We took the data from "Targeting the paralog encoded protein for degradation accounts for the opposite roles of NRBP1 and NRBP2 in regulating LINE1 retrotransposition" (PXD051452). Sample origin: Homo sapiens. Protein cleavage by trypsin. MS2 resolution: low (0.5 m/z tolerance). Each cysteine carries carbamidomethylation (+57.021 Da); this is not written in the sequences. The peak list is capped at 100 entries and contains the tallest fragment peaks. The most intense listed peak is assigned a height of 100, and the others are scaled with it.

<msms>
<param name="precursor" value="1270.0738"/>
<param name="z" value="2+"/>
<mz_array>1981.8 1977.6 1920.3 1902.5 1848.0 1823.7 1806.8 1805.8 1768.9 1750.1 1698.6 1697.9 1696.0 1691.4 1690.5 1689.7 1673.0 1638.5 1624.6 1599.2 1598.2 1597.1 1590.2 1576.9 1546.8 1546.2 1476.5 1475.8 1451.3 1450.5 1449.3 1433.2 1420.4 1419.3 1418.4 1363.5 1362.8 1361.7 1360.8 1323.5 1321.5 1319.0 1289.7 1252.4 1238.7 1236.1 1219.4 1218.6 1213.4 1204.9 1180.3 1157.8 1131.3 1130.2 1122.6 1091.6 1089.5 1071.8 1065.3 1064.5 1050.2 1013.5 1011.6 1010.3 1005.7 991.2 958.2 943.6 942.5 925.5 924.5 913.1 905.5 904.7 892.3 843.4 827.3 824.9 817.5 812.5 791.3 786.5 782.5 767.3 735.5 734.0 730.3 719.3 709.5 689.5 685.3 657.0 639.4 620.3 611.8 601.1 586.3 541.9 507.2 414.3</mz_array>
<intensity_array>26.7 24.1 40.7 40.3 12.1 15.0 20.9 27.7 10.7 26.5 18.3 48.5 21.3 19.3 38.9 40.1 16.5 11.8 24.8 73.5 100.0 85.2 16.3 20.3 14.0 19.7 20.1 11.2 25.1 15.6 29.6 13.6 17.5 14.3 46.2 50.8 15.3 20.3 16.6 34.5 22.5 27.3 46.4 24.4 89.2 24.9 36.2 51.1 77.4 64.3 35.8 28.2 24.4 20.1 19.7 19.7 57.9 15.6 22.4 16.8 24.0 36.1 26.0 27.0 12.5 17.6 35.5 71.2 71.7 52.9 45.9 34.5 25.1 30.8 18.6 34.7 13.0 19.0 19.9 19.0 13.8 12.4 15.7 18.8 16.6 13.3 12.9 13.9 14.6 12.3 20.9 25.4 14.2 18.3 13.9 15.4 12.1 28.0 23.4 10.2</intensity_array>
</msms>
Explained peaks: 507.2 y4, 620.3 y5, 735.5 y6, 1064.5 y9, 1321.5 y12, 1450.5 y13, 843.4 b9, 942.5 b10, 1089.5 b11, 1218.6 b12, 1361.7 b13, 1689.7 b17, 924.5 b10-H2O, 925.5 b10-NH3, 1219.4 b12+i, 1362.8 b13+i, 1690.5 b17+i
Interpretation: DKPSGDTAAVFEE(+14.02)GGDVDDLLDM(+15.99)I
Probability correct: 85%
PTMs: methylation on E13 and oxidation on M23; Chemical formula: C107H167N25O44S; Precursor mass error: +0.4 ppm; Explained intensity: 20%; Bond coverage: 10 of 23; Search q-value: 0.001; Protein: X-ray repair cross-complementing protein 5 (XRCC5, P13010); Protein positions: 709-732; Taxon: Homo sapiens